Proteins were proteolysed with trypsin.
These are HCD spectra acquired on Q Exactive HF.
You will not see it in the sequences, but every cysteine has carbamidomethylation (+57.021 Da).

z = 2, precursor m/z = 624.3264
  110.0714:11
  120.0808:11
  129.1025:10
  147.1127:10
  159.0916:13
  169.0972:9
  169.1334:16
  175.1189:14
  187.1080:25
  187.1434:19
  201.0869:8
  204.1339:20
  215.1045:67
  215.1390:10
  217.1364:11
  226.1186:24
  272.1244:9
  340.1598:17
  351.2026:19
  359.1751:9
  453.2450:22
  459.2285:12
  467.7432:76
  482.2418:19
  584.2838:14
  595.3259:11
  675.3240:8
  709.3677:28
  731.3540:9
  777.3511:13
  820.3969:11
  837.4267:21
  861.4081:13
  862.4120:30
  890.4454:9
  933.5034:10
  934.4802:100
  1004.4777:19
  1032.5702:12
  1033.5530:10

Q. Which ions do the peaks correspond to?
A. 147.1127 = y1+, 204.1339 = y2+, 351.2026 = y3+, 482.2418 = y4+, 595.3259 = y5+, 709.3677 = y6+, 837.4267 = y7+, 934.4802 = y8+, 467.7432 = y8++, 1033.5530 = y9+, 215.1045 = b2+, 129.1025 = y1-H2O+, 820.3969 = y7-NH3+, 459.2285 = y8-NH3++, 187.1080 = a2+, 226.1186 = internal-PQ, 340.1598 = internal-PQN, 359.1751 = internal-NLM, 453.2450 = internal-PQNL, 584.2838 = internal-PQNLM, 731.3540 = internal-PQNLMF, 120.0808 = Imm-F

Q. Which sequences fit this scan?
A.
1. VDVPQNLMFGK (prob. 0.99)